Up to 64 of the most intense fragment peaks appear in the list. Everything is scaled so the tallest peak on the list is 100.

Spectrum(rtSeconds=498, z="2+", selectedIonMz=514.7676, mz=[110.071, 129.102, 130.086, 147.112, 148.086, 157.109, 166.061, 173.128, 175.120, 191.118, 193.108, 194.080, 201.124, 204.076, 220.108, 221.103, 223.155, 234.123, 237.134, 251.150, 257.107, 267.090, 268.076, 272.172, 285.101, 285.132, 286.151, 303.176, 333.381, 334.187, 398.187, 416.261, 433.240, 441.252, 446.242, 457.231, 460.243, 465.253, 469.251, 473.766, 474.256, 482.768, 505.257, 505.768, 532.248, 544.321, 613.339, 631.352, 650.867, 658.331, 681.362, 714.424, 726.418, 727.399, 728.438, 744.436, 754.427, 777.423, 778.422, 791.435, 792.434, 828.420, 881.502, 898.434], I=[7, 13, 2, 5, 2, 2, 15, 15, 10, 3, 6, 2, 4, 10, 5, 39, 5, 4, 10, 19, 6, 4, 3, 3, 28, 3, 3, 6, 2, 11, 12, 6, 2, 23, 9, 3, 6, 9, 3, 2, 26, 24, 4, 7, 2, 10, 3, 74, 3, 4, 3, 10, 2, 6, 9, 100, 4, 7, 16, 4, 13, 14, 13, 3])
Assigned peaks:
ion	m/z
y6	744.436
y5	631.352
b2-CH4SO	221.103
b2	285.101
precursor-CH4SO^2+	482.768
y7^2+	441.252
int. HL	251.150
int. LS-CO	173.128
y7	881.502
b3	398.187
b3-CH4SO	334.187
y4	544.321
y1	175.120
precursor-H2O^2+	505.768
imm H	110.071
a2	257.107
y3	416.261
y6-NH3	727.399
y2	303.176
int. HL-CO	223.155
int. LS	201.124
b2-H2O	267.090
y5-H2O	613.339
y2-NH3	286.151
y6-H2O	726.418
y1-H2O	157.109
Putative peptide: M[+15.9949]HLSQIQR - 99%
Elemental formula: C42H73N15O13S
Precursor mass error: -2.6 ppm
Bond coverage: 7 of 7
Source protein: Eukaryotic translation initiation factor 3 subunit A (EIF3A, Q14152)
Location: 203-210
Protein's organism: Homo sapiens
Observed mass: 1027.521 Da

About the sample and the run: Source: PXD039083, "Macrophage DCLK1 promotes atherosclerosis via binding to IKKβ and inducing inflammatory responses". Taxonomy: Homo sapiens. Recorded for this sample: strain: HEK293T; material: cell lysate immunoprecipitate; genotype: Flag-DCLK1 overexpression; extract: co-immunoprecipitation. Digestion protease: trypsin. The mass spectrometer used was Q Exactive Plus, with HCD as the fragmentation method.